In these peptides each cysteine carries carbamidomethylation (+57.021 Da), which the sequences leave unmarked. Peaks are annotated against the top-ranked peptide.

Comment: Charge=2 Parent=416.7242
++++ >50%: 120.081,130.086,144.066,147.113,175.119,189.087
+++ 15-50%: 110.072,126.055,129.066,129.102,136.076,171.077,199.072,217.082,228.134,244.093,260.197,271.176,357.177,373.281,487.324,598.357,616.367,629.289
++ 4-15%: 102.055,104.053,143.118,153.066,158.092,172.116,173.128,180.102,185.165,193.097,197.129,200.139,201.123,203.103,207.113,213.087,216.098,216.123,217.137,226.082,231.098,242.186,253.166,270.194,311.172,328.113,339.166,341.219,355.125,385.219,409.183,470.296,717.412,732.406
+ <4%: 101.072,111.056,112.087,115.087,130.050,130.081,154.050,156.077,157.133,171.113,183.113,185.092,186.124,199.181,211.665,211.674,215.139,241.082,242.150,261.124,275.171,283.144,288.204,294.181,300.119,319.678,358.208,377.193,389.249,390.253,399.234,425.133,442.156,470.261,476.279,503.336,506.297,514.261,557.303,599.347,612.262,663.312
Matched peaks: 147.11 y1, 260.20 y2, 373.28 y3, 487.32 y4, 616.37 y5, 717.41 y6, 217.08 b2, 129.10 y1-H2O, 130.09 y1-NH3, 242.19 y2-H2O, 470.30 y4-NH3, 598.36 y5-H2O, 199.07 b2-H2O, 328.11 b3-H2O, 442.16 b4-H2O, 189.09 a2, 339.17 int. ENL-H2O, 341.22 int. NLL, 357.18 int. ENL, 470.26 int. ENLL, 102.06 immonium E
First choice: DTENLLK
Confidence: 99%
Calculated mass: 831.4338 Da | Matched intensity: 41% | Bond coverage: 6 of 6 | Protein match: Dolichyl-diphosphooligosaccharide--protein glycosyltransferase 48 kDa subunit (DDOST, P39656) | Species: Homo sapiens | Stretches of unproven order: none

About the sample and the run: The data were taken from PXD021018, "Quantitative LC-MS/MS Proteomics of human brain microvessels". The sample was obtained from Homo sapiens. The digesting enzyme was trypsin. Fragmentation: HCD; instrument: Q Exactive HF.